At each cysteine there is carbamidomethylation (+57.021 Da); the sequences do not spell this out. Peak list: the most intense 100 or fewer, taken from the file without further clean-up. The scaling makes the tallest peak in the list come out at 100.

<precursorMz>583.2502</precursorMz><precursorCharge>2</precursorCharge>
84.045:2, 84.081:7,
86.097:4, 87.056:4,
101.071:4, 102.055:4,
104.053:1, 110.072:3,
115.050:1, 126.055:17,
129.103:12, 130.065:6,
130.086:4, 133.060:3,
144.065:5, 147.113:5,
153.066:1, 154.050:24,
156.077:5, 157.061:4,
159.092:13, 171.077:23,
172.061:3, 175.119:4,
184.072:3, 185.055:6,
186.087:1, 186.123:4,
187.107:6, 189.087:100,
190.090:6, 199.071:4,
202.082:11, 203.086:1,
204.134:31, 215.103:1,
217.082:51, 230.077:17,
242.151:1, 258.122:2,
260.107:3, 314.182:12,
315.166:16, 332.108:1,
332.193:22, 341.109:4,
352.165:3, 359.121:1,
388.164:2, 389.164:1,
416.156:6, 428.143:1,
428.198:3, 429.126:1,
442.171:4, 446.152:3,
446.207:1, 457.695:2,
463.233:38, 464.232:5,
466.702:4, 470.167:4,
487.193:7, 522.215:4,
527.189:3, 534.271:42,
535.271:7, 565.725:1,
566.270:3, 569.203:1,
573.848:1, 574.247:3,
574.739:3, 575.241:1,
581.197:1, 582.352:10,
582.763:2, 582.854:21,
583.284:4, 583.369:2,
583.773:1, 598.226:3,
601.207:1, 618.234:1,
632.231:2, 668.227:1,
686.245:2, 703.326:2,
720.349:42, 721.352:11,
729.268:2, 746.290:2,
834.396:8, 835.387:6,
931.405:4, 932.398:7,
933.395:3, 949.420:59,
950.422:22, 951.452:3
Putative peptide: SEDNWAMQGK 0.99
Precursor mass error: -1.0 ppm | Cleavages seen: 8 of 9 | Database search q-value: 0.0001
Annotated peaks: 84.05 imm. E-H2O | 84.08 imm. K-NH3 | 87.06 imm. N | 101.07 imm. Q | 102.06 imm. E | 104.05 imm. M | 129.10 y(1)-H2O+ | 130.09 y(1)-NH3+ | 147.11 y(1)+ | 159.09 imm. W | 186.09 int QG | 186.12 y(2)-H2O+ | 187.11 y(2)-NH3+ | 189.09 a(2)+ | 190.09 a(2)+ isotope | 199.07 b(2)-H2O+ | 202.08 int DN-CO | 203.09 int AM | 204.13 y(2)+ | 217.08 b(2)+ | 230.08 int DN | 258.12 int WA | 260.11 int MQ | 314.18 y(3)-H2O+ | 315.17 y(3)-NH3+ | 332.11 b(3)+ | 332.19 y(3)+ | 341.11 int EDN-H2O | 352.17 y(6)-NH3++ | 359.12 int EDN | 388.16 int AMQG | 389.16 int WAM | 416.16 int DNW | 428.14 b(4)-H2O+ | 429.13 b(4)-NH3+ | 446.15 b(4)+ | 446.21 y(4)-NH3+ | 463.23 y(4)+ | 464.23 y(4)+ isotope | 466.70 y(8)-NH3++ | 487.19 int DNWA | 534.27 y(5)+ | 535.27 y(5)+ isotope | 574.25 prec-H2O++ | 574.74 prec-NH3++ | 575.24 prec-NH3++ isotope | 632.23 b(5)+ | 686.25 b(6)-NH3+ | 703.33 y(6)-NH3+ | 720.35 y(6)+ | 721.35 y(6)+ isotope | 834.40 y(7)+ | 931.41 y(8)-H2O+ | 932.40 y(8)-NH3+ | 933.40 y(8)-NH3+ isotope | 949.42 y(8)+ | 950.42 y(8)+ isotope

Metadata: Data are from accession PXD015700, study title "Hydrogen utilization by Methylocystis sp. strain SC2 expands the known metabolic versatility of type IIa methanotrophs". The material is from Methylocystis hydrogenophila. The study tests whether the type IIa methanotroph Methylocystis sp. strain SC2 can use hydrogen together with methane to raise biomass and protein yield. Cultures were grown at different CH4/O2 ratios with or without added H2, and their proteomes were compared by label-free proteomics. Sample details: strain: SC2; material: cells. For digestion, trypsin was used. The instrument used was Q Exactive.